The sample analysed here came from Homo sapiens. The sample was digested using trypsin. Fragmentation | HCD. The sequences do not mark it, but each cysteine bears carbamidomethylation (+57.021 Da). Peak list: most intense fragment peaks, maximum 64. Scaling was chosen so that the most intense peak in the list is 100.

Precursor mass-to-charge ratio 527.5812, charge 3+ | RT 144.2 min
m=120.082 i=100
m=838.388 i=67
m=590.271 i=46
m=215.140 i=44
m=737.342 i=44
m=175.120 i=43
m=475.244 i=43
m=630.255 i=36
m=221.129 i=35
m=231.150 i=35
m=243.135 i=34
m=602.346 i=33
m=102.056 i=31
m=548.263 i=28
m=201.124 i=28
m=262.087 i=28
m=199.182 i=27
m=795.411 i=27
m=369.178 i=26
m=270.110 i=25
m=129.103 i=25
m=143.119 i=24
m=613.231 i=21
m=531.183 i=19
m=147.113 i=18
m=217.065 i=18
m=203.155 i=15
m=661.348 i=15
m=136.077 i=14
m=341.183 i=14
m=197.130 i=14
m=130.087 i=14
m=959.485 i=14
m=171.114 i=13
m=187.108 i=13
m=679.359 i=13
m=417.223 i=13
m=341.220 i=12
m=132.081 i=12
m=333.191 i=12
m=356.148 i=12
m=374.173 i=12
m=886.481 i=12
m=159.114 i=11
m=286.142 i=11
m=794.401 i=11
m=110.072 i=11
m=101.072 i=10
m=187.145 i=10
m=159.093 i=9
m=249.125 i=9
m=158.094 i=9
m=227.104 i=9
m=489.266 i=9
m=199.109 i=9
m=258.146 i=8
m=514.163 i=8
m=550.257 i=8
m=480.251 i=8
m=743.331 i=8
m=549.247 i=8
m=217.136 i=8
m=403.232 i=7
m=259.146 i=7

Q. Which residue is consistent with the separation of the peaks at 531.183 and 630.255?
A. It works out to 99.072, which fits valine (V) (residue mass 99.068).

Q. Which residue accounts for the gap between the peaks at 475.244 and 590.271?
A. Subtraction gives 115.027, which matches the residue mass of aspartate (D) (115.027).

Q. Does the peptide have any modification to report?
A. Yes, this peptide has oxidation on M1.

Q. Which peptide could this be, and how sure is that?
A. M[Oxidation]NPGDVITFDNWR
ID confidence: firm

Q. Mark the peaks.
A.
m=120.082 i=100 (imm F)
m=838.388 i=67 (y6)
m=590.271 i=46 (y4)
m=215.140 i=44 (?)
m=737.342 i=44 (y5)
m=175.120 i=43 (y1)
m=475.244 i=43 (y3)
m=630.255 i=36 (b6)
m=221.129 i=35 (?)
m=231.150 i=35 (?)
m=243.135 i=34 (?)
m=602.346 i=33 (?)
m=102.056 i=31 (?)
m=548.263 i=28 (?)
m=201.124 i=28 (?)
m=262.087 i=28 (b2)
m=199.182 i=27 (?)
m=795.411 i=27 (?)
m=369.178 i=26 (y5(2+))
m=270.110 i=25 (internal PGD)
m=129.103 i=25 (?)
m=143.119 i=24 (?)
m=613.231 i=21 (b6-17)
m=531.183 i=19 (b5)
m=147.113 i=18 (?)
m=217.065 i=18 (?)
m=203.155 i=15 (?)
m=661.348 i=15 (?)
m=136.077 i=14 (?)
m=341.183 i=14 (?)
m=197.130 i=14 (?)
m=130.087 i=14 (?)
m=959.485 i=14 (?)
m=171.114 i=13 (?)
m=187.108 i=13 (?)
m=679.359 i=13 (?)
m=417.223 i=13 (?)
m=341.220 i=12 (?)
m=132.081 i=12 (?)
m=333.191 i=12 (?)
m=356.148 i=12 (?)
m=374.173 i=12 (?)
m=886.481 i=12 (?)
m=159.114 i=11 (?)
m=286.142 i=11 (?)
m=794.401 i=11 (?)
m=110.072 i=11 (?)
m=101.072 i=10 (?)
m=187.145 i=10 (?)
m=159.093 i=9 (imm W)
m=249.125 i=9 (?)
m=158.094 i=9 (y1-17)
m=227.104 i=9 (?)
m=489.266 i=9 (?)
m=199.109 i=9 (?)
m=258.146 i=8 (?)
m=514.163 i=8 (b5-17)
m=550.257 i=8 (?)
m=480.251 i=8 (?)
m=743.331 i=8 (?)
m=549.247 i=8 (?)
m=217.136 i=8 (?)
m=403.232 i=7 (?)
m=259.146 i=7 (?)

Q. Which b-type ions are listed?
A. b2, b5 and b6.